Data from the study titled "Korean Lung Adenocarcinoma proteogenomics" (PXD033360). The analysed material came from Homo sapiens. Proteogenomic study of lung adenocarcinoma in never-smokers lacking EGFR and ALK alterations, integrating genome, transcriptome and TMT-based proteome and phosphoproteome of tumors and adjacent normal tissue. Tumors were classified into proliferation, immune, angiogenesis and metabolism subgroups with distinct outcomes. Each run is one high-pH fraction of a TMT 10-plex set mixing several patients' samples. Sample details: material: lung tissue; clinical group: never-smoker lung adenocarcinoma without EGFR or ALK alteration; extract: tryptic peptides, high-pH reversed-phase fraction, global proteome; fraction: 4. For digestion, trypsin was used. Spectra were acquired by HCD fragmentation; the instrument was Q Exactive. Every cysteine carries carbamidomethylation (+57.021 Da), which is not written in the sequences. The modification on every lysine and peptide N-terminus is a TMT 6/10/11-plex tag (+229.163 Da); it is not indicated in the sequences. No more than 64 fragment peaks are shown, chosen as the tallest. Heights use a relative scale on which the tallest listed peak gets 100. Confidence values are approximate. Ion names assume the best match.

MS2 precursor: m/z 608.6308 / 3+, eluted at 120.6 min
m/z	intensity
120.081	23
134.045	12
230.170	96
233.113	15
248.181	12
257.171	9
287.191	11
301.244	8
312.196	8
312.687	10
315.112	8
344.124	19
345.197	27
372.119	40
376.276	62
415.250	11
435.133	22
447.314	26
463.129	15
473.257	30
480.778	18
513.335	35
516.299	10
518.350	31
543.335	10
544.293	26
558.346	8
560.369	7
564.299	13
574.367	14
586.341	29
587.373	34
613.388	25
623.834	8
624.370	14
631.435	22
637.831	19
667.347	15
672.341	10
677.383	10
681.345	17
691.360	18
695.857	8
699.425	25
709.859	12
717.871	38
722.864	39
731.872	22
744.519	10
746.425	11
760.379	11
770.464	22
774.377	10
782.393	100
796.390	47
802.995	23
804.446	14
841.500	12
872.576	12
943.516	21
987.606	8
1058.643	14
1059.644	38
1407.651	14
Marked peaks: imm(F) 120.081 | y1 134.045 | tag ion 230.170 | y2 233.113 | b1 287.191 | int. PCG 315.112 | b2 415.250 | b6^2 480.778 | a3 516.299 | b3 544.293 | b9^2 637.831 | b10-18^2 672.341 | b10^2 681.345 | b4 691.360 | b11-18^2 722.864 | b11^2 731.872 | b12^2 796.390 | b5 804.446 | b6-17 943.516
Matches:
  GQEFLRPCGSTEVD: 0.99
Modified residues: only the fixed ones
Monoisotopic mass: 1822.8723 Da
Backbone bonds with an ion: 11 of 13
Organism: Homo sapiens
Observed mass: 1822.871 Da
Residues the ladder does not order: P7-G9